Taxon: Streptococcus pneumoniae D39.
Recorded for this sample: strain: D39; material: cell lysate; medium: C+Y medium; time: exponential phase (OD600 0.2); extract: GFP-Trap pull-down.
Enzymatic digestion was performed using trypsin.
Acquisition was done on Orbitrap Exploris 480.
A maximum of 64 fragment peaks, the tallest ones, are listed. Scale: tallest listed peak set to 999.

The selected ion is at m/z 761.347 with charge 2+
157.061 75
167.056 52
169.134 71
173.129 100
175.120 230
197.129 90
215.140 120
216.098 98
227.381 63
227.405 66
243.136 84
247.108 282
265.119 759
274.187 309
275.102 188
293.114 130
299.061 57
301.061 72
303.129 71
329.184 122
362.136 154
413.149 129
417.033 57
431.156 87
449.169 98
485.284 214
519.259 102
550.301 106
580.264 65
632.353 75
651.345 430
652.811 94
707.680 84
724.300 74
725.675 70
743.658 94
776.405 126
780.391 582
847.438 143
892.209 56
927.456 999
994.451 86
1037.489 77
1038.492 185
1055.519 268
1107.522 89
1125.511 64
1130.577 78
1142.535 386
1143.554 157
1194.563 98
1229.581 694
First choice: EYSSQFETFEVR
Confidence: 99%
Competing matches: none
Backbone bonds with an ion: 9 of 11 | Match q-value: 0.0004 | Taxon: Streptococcus pneumoniae | Precursor neutral mass: 1520.679 Da | Residues whose order the peaks leave open: E1-Y2, F9-E10
Peaks accounted for: 175.120 -> y1, 274.187 -> y2, 550.301 -> y4, 651.345 -> y5, 780.391 -> y6, 927.456 -> y7, 1055.519 -> y8, 1142.535 -> y9, 1229.581 -> y10, 293.114 -> b2, 1038.492 -> y8-NH3, 519.259 -> y8-H2O^2, 1125.511 -> y9-NH3, 275.102 -> b2-H2O, 362.136 -> b3-H2O, 449.169 -> b4-H2O, 724.300 -> b6-H2O, 265.119 -> a2, 216.098 -> int. SQ, 303.129 -> int. SSQ